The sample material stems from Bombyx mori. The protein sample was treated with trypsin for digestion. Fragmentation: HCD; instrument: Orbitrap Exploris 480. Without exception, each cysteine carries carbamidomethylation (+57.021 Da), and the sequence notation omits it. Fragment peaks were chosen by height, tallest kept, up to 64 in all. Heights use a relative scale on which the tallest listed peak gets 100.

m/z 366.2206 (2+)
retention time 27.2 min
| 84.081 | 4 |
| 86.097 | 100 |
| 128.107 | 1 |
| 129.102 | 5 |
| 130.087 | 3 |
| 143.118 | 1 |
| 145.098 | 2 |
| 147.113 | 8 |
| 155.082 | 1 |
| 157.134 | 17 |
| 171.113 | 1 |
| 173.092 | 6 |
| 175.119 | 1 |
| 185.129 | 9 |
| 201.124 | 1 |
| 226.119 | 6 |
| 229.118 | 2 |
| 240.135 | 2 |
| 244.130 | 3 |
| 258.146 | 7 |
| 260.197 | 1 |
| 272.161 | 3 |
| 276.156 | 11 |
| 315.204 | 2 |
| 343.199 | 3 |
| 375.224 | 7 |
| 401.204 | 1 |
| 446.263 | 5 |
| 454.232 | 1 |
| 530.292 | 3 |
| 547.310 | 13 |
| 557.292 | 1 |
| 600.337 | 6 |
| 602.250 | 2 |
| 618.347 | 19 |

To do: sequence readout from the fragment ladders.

The precursor is at m/z 366.2206, its charge is 2+, and its neutral mass is 730.427 Da.

In the y series, reading runs from the C-terminus and begins at water plus a proton (19.018):
y1 147.113: +128.095 = K
y2 276.156: +129.043 = E
y3 375.224: +99.068 = V
y4 446.263: +71.039 = A
y5 547.310: +101.047 = T
y6 618.347: +71.037 = A
From the last y ion to the whole peptide (MH+): 113.09 = L/I

The matched peptide reads IATAVEK and has a calculated mass of 730.423 Da. The masses do not tell L from I, so that choice is not read from the ladders.

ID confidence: confident, 99%
Annotation: K-17 immonium 84.08, L/I immonium 86.10, y1-18 129.10, y1-17 130.09, int AV-28 143.12, int AT-28 145.10, y1 147.11, int AT-18 155.08, a2 157.13, int AV 171.11, int AT 173.09, b2 185.13, int VE-28 201.12, int ATA-18 226.12, int VE 229.12, int ATA 244.13, y2-18 258.15, int TAV 272.16, y2 276.16, int ATAV 343.20, y3 375.22, int TAVE 401.20, y4 446.26, y5 547.31, y6-18 600.34, y6 618.35